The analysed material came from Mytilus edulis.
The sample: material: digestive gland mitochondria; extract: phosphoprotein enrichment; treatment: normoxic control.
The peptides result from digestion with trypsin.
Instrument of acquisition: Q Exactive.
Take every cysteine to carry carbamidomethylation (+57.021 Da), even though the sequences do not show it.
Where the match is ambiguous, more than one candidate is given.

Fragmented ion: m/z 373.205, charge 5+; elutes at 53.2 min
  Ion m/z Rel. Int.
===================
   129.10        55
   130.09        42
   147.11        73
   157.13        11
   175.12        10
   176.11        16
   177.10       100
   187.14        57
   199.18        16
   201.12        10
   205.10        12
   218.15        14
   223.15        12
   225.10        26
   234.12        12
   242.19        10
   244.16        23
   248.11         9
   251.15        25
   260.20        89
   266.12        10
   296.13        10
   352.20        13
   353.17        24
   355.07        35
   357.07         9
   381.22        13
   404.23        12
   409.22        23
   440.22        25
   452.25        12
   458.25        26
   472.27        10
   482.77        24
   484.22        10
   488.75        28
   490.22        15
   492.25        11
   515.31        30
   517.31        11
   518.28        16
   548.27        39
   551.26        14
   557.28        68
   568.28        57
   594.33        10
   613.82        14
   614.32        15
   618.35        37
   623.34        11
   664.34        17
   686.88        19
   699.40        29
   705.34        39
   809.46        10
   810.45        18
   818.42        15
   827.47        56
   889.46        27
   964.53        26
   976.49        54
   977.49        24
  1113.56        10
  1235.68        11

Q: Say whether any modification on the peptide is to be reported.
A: No, none to report.

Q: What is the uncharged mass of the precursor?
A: Using (m/z − 1.00728) × 5, the mass is 1860.989 Da.

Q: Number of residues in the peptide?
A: A total of 17 residues.

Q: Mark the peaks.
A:
y2+	260.20
y1+	147.11
y7+	827.47
y1-H2O+	129.10
y1-NH3+	130.09
y11++	618.35
y6+	699.40
y8+	964.53
y12+++	458.25
internal-ARPD	440.22
y8++	482.77
internal-LHSA	409.22
y12++	686.88
y7-NH3+	810.45
internal-TLH	352.20
y11+	1235.68
internal-HSA	296.13
y4+	472.27
y2-H2O+	242.19
y7-H2O+	809.46

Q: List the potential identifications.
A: AGFTLHSAIHQARPDIK
Posterior probability: 0.99